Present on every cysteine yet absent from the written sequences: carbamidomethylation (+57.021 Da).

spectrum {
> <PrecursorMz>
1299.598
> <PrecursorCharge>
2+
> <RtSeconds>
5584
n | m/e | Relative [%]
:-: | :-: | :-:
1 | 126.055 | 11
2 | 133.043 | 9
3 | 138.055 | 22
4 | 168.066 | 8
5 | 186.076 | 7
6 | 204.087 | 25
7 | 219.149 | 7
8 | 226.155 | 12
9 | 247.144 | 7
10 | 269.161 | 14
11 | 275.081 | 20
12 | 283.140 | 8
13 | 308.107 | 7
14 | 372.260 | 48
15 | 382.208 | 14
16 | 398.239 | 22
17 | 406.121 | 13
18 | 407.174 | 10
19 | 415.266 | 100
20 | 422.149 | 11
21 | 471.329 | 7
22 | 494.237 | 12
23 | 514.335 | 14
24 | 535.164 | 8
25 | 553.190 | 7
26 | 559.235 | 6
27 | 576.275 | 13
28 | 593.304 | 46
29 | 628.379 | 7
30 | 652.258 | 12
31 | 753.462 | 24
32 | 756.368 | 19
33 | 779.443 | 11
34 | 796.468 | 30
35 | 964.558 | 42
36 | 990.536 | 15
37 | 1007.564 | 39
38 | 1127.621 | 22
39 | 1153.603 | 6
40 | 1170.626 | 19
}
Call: VFCNMETGETCVYPNPANVPK(carb)K
Estimated confidence: unlikely
Observed mass: 2597.181 Da
Fragment matches:
133.04: C(cam) immonium
219.15: a2
247.14: b2
269.16: int PK(carb)
275.08: int CN
283.14: int NPA
308.11: int FC
382.21: int PANV
398.24: y3-NH3
406.12: int CNM
407.17: b3
415.27: y3
422.15: int FCN
494.24: int PNPAN
514.34: y4
535.16: int CNME
553.19: int FCNM
593.30: int PNPANV
628.38: y5
652.26: b5
779.44: y7-NH3
796.47: y7
990.54: y9-NH3
1007.56: y9
1153.60: y10-NH3
1170.63: y10

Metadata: The specimen is from Homo sapiens. Sample conditions: material: intervertebral disc; extract: 4M guanidine hydrochloride extract, tryptic peptides; fraction: high pH reversed-phase fraction 2. The digest was prepared with trypsin. Instrument: Orbitrap Fusion Lumos (fragmentation by HCD).